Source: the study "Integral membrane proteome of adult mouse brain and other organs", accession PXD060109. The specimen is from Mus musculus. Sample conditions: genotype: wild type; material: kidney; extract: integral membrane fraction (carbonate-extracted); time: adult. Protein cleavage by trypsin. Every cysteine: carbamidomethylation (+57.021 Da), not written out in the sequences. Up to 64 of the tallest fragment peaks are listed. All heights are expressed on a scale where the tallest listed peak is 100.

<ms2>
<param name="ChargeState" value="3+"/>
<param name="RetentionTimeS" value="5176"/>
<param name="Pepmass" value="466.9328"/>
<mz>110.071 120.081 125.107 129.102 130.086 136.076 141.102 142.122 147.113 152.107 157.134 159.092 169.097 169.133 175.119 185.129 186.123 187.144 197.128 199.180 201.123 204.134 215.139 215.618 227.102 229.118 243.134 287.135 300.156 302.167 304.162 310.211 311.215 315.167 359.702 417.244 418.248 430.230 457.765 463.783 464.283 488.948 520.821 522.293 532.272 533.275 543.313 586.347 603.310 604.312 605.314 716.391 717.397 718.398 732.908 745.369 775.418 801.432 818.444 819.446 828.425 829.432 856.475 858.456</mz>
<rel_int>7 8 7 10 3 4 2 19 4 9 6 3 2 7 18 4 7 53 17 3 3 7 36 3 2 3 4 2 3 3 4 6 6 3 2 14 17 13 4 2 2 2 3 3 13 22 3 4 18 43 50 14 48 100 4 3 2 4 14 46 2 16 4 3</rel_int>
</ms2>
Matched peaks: 129.102 (y1-H2O); 130.086 (y1-NH3); 147.113 (y1); 186.123 (y2-H2O); 204.134 (y2); 215.618 (y4^2); 315.167 (y3-H2O); 430.230 (b4); 543.313 (b5); 856.475 (b8)
Best match: TQSLLLEAIPEGK
How sure: very likely, 90%
Alternative assignments: -
Modified residues: none
Error: -0.0 ppm
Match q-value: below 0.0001
Species: Mus musculus
Observed mass: 1397.777 Da
Order taken from the database: T1-L4, L6-A8, P10-E11